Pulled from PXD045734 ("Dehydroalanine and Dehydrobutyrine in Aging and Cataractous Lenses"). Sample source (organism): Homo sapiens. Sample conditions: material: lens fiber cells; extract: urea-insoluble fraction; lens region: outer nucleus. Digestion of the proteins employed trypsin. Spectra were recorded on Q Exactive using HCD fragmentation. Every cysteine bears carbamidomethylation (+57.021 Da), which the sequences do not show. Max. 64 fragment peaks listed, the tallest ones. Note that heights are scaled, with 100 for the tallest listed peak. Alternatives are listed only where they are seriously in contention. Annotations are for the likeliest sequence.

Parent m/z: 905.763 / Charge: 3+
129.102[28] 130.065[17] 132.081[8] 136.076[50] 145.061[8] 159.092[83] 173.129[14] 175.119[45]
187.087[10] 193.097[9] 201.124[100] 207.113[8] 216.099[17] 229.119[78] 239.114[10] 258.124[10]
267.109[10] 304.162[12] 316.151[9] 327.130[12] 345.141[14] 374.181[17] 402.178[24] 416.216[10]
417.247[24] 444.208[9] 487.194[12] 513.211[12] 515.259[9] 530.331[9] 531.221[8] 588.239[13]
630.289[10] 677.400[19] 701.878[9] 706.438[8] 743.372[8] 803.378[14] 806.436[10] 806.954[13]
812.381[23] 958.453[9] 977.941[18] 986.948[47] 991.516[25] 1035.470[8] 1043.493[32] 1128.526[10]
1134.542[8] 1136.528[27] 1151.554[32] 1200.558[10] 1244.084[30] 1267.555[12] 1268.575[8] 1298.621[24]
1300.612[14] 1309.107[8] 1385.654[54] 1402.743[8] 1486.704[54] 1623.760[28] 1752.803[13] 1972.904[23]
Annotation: 175.119: y1 +R; 304.162: y2 +E; 417.247: y3 +L; 530.331: y4 +I; 677.400: y5 +F; 806.436: y6 +Q(+0.98); 991.516: y8 +GQ; 1151.554: y9 +C; 1298.621: y10 +F; 1385.654: y11 +S; 1486.704: y12 +T; 1623.760: y13 +H; 812.381: y13++; 1752.803: y14 +E; 1972.904: y16 +GY; 986.948: y16++; 1043.493: y17++ +I; 1136.528: y18++ +W; 1200.558: y20++ +GA; 1244.084: y21++ +S; 229.119: b2 +VE; 316.151: b3 +S; 444.208: b5 +GA; 630.289: b6 +W; 743.372: b7 +I; 803.378: y13-H2O++; 977.941: y16-H2O++; 201.124: a2; 416.216: a5; 145.061: int(SG); 216.099: int(SGA); 239.114: int(HT); 258.124: int(AW); 267.109: int(EH); 345.141: int(ESGA); 402.178: int(SGAW); 487.194: int(GYEH); 531.221: int(YEHT); 136.076: imm(Y); 159.092: imm(W)
Likeliest peptide: VESGAWIGYEHTSFCGQQ(+0.98)FILER
Match confidence: 95%
Matched intensity: 79%
Bonds covered: 18 of 22
Source protein: Beta-crystallin A3 (CRYBA1, P05813)
Species: Homo sapiens
Precursor neutral mass: 2714.267 Da
Stretches of unproven order: V1-E2, G4-A5, G8-Y9, G16-Q17